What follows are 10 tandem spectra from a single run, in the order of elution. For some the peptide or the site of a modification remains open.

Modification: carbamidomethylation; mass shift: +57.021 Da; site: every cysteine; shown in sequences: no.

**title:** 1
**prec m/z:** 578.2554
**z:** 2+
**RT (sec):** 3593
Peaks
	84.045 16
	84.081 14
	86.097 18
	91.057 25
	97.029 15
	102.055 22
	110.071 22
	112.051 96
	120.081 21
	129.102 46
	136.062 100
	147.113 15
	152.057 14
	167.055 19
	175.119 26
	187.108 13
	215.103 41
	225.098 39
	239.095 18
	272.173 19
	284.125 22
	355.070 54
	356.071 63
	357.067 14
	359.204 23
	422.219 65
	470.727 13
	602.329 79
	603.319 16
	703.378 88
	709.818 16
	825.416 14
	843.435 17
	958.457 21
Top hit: VDS[+79.9663]ATGSVSPR 99%
Precursor neutral mass: 1154.496 Da
Order not fixed by the main ion series: V1-D2, S3-A4, G6-V8
Assignments:
* 175.119 = y1
* 187.108 = a2
* 215.103 = b2
* 272.173 = y2
* 284.125 = b3-H3PO4
* 359.204 = y3
* 422.219 = y9-H3PO4++
* 602.329 = y6
* 703.378 = y7
* 843.435 = y9-H3PO4
* 958.457 = y10-H3PO4

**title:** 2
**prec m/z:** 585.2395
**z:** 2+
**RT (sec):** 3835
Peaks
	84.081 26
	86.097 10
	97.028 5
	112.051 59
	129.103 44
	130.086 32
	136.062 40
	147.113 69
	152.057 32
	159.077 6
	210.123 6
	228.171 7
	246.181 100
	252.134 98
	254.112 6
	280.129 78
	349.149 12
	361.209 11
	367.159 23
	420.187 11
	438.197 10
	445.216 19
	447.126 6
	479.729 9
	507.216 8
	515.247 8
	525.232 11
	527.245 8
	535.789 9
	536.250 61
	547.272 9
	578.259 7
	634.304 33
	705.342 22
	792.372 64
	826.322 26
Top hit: [+42.0106]-AS[+79.9663]PSASADDVK 99%
Precursor neutral mass: 1168.464 Da
Order not fixed by the main ion series: A1-S2, A7-D8
Assignments:
* 84.081 = immonium K-NH3
* 129.103 = y1-H2O
* 130.086 = y1-NH3
* 147.113 = y1
* 159.077 = int SA
* 228.171 = y2-H2O
* 246.181 = y2
* 280.129 = b3-H3PO4
* 361.209 = y3
* 367.159 = b4-H3PO4
* 438.197 = b5-H3PO4
* 445.216 = y9++
* 447.126 = b4-H2O
* 479.729 = y10-H3PO4++
* 525.232 = b6-H3PO4
* 536.250 = precursor-H3PO4++
* 547.272 = y5
* 634.304 = y6
* 705.342 = y7
* 792.372 = y8
* 826.322 = b9-H3PO4

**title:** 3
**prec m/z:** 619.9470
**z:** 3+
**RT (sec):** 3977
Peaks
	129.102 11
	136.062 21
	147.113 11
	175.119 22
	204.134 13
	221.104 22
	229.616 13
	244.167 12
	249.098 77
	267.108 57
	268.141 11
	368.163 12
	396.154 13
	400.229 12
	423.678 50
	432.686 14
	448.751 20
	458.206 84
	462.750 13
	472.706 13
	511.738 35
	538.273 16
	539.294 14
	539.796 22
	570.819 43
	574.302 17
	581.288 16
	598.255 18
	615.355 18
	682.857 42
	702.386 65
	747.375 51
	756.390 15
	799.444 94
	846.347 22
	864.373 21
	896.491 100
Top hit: EHEGRADS[+79.9663]PPSNLNVR 90%
Precursor neutral mass: 1856.819 Da
Order not fixed by the main ion series: E1-H2, G4-S8, N12-V15
Assignments:
* 175.119 = y1
* 249.098 = b2-H2O
* 267.108 = b2
* 368.163 = a3
* 396.154 = b3
* 400.229 = y7++
* 432.686 = b8-H3PO4++
* 448.751 = y8++
* 615.355 = y5
* 682.857 = y13-H3PO4++
* 702.386 = y6
* 747.375 = y14-H3PO4++
* 799.444 = y7
* 864.373 = b8-H3PO4
* 896.491 = y8

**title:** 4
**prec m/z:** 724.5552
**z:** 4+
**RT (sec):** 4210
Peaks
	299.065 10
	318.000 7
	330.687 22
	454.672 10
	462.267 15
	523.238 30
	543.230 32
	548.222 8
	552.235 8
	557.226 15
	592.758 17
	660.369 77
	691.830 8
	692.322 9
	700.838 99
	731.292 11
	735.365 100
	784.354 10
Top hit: EFDKNDSES[+79.9663]PVPS[+79.9663]EKEQEPTTVSR 50% / EFDKNDS[+79.9663]ESPVPS[+79.9663]EKEQEPTTVSR 10%
The doubt is over which residue is modified.
Precursor neutral mass: 2894.192 Da
Assignments for the first candidate:
* 330.687 = y6++
* 462.267 = y4
* 523.238 = y13+++
* 660.369 = y6
* 735.365 = y13-H3PO4++
* 784.354 = y13++

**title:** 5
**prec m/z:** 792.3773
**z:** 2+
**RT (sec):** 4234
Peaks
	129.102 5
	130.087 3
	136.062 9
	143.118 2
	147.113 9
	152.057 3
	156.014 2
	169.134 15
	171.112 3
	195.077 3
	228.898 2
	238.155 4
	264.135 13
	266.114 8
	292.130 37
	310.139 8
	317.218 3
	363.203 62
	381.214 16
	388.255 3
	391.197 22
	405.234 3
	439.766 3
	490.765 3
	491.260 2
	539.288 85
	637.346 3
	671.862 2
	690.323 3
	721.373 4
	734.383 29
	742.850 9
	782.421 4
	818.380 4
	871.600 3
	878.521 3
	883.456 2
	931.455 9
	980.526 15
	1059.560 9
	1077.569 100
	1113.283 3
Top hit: [+42.0106]-TS[+79.9663]PVPPTHQEAGLK 98%
Precursor neutral mass: 1582.740 Da
Order not fixed by the main ion series: T1-S2, P3-V4, H8-E10, G12-L13
Assignments:
* 129.102 = y1-H2O
* 130.087 = y1-NH3
* 143.118 = int GL-CO
* 147.113 = y1
* 171.112 = int GL
* 310.139 = b3-H3PO4
* 317.218 = y3
* 388.255 = y4
* 490.765 = y9++
* 539.288 = y10++
* 637.346 = y12++
* 671.862 = y13-H3PO4++
* 690.323 = int PPTHQE
* 782.421 = y7
* 883.456 = y8
* 980.526 = y9
* 1059.560 = y10-H2O
* 1077.569 = y10

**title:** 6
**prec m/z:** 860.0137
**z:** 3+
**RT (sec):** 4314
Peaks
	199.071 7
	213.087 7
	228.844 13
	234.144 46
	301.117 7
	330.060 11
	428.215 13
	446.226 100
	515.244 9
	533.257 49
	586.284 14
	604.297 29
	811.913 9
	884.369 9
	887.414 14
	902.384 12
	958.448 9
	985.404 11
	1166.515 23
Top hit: GAGDAADSSAVTESSESAS[+79.9663]DVASPDSK 80% / GAGDAADSSAVTESSESASDVAS[+79.9663]PDSK 5%
The doubt is over which residue is modified.
Precursor neutral mass: 2577.019 Da
Assignments for the first candidate:
* 213.087 = int PD
* 234.144 = y2
* 301.117 = b4
* 428.215 = y4-H2O
* 446.226 = y4
* 515.244 = y5-H2O
* 533.257 = y5
* 586.284 = y6-H2O
* 604.297 = y6
* 884.369 = b11-H2O
* 887.414 = y9-H3PO4
* 902.384 = b11
* 958.448 = y10-H3PO4
* 985.404 = y9

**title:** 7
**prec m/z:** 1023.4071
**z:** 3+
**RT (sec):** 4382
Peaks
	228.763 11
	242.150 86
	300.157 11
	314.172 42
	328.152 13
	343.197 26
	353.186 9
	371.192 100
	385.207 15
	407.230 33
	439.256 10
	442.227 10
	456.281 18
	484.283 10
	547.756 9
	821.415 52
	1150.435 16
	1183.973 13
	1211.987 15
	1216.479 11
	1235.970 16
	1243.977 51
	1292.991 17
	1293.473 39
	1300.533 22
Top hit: AVAELGGGNSNDDDSM[+15.9949]S[+79.9663]GSNSADEREPYK 20% / AVAELGGGNSNDDDSM[+15.9949]SGS[+79.9663]NSADEREPYK 20% / AVAELGGGNSNDDDS[+79.9663]M[+15.9949]SGSNSADEREPYK 20% / AVAELGGGNSNDDDSM[+15.9949]SGSNS[+79.9663]ADEREPYK 15%
The doubt is over which residue is modified.
Precursor neutral mass: 3067.199 Da
Assignments for the first candidate:
* 242.150 = b3
* 300.157 = int VAE
* 314.172 = int AEL
* 343.197 = a4
* 353.186 = b4-H2O
* 371.192 = b4
* 407.230 = y3
* 456.281 = a5
* 484.283 = b5
* 547.756 = y9++
* 821.415 = y6
* 1150.435 = y20++
* 1235.970 = y22++
* 1243.977 = y24-H3PO4++
* 1292.991 = y24++
* 1300.533 = y25-H3PO4++

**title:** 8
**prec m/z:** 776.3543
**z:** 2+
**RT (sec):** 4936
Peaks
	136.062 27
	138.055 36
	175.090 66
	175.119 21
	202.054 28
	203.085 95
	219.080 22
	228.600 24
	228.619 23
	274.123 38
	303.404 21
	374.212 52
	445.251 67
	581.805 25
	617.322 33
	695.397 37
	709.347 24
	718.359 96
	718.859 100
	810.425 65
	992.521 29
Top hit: MAASTS[+79.9663]IDHLAGAAR 75% / MAAST[+79.9663]SIDHLAGAAR 10% / MAAS[+79.9663]TSIDHLAGAAR 10%
The doubt is over which residue is modified.
Precursor neutral mass: 1550.694 Da
Assignments for the first candidate:
* 175.090 = a2
* 175.119 = y1
* 203.085 = b2
* 274.123 = b3
* 374.212 = y4
* 445.251 = y5
* 695.397 = y7
* 810.425 = y8
* 992.521 = y10-H3PO4

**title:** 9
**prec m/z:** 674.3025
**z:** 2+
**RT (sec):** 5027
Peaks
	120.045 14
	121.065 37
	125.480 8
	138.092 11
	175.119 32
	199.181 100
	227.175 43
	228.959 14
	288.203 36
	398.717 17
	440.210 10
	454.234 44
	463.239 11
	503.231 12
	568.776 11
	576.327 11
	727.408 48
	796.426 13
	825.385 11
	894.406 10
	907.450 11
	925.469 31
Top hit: LLES[+79.9663]PS[+79.9663]TATLR 40% / LLES[+79.9663]PSTAT[+79.9663]LR 30% / LLES[+79.9663]PST[+79.9663]ATLR 25%
The doubt is over which residue is modified.
Precursor neutral mass: 1346.590 Da
Assignments for the first candidate:
* 175.119 = y1
* 199.181 = a2
* 227.175 = b2
* 288.203 = y2
* 568.776 = y10-H3PO4++
* 727.408 = y7-H3PO4
* 825.385 = y7
* 894.406 = y8-H3PO4

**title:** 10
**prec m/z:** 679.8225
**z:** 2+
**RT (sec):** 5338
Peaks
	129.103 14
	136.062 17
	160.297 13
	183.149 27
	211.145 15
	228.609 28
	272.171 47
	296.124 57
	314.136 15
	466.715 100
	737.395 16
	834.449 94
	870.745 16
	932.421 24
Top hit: ESPLPPEIGS[+79.9663]PR 90%
Precursor neutral mass: 1357.630 Da
Order not fixed by the main ion series: E1-P3, P5-S10, P11-R12
Assignments:
* 183.149 = int PL-CO
* 211.145 = int PL
* 272.171 = y2
* 296.124 = b3-H2O
* 314.136 = b3
* 466.715 = y8++
* 737.395 = y7-H3PO4
* 834.449 = y8-H3PO4
* 932.421 = y8

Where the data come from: The biological source of the sample is Caenorhabditis elegans. The study asks how C. elegans encodes a learned salt concentration, and seeks neuronal targets of the kinase PKC-1. Neuron-specific proteins were biotinylated by pan-neuronal TurboID and enriched with streptavidin. Total and phosphopeptide profiles were then compared between pkc-1 loss-of-function mutants and worms expressing gain-of-function pkc-1 pan-neuronally, in triplicate. The sample: material: whole animals, neuronal proteins labelled by TurboID; genotype: pkc-1(nj3) loss of function; pan-neuronal TurboID; time: young adult; extract: streptavidin-enriched proteins, phosphopeptides. The protein sample was treated with trypsin for digestion. Fragment spectra were generated by HCD and measured on Q Exactive HF.